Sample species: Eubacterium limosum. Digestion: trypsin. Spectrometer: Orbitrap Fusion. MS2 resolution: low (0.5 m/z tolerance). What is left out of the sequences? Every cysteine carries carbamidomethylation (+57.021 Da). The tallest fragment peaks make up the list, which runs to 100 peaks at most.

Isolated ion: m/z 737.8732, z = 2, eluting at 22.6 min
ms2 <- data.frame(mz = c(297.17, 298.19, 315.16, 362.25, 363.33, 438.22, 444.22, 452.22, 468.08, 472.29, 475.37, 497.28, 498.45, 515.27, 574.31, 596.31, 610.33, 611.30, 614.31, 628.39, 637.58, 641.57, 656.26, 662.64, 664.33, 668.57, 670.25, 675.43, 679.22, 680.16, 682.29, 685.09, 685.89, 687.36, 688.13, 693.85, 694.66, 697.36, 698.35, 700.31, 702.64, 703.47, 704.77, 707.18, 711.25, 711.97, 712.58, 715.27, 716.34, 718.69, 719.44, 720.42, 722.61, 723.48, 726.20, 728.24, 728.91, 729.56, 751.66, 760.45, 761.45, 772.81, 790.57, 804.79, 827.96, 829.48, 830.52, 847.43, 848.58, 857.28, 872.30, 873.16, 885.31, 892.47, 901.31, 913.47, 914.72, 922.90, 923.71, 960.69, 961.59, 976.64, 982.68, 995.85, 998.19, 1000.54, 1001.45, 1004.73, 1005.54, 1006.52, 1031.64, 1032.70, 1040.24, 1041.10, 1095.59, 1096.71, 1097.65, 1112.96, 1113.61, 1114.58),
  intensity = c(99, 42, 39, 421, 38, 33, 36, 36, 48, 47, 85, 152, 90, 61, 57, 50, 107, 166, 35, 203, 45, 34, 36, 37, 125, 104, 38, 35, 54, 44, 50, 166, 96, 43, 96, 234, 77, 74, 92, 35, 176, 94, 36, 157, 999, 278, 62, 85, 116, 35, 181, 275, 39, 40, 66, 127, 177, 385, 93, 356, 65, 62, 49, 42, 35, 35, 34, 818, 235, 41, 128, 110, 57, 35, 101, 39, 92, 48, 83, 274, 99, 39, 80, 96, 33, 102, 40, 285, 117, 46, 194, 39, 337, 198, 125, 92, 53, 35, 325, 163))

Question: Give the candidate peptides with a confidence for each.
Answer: EANEAISGEVISQK
ID confidence: very strong, 99%
Alternative assignments: none close

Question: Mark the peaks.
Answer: 847.43 (y8), 362.25 (y3), 760.45 (y7), 1113.61 (b11), 960.69 (y9), 848.58 (y8 isotope), 628.39 (b6), 1031.64 (y10), 728.91 (prec-H2O^2+), 611.30 (b6-NH3), 1114.58 (b11 isotope), 497.28 (b5-H2O), 1095.59 (b11-H2O), 610.33 (b6-H2O), 1000.54 (b10), 901.31 (b9), 961.59 (y9 isotope), 297.17 (b3-H2O), 703.47 (y6), 698.35 (b7-NH3), 1096.71 (b11-H2O isotope), 475.37 (y4), 715.27 (b7), 697.36 (b7-H2O), 761.45 (y7 isotope), 515.27 (b5), 687.36 (a7), 1001.45 (b10 isotope), 315.16 (b3), 1032.70 (y10 isotope), 363.33 (y3 isotope), 444.22 (b4), 829.48 (y8-H2O)

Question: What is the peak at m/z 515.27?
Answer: m/z 515.27 is b5: the first 5 residues (EANEA), charge 1+.

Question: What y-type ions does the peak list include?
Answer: y3, y4, y6, y7, y8, y9 and y10.

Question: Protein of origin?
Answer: 5-bromo-4-chloroindolyl phosphate hydrolysis protein (B2M23_10600, A0AAC9QYV4), residues 279 to 292 (other genes whose proteins hold it: 2).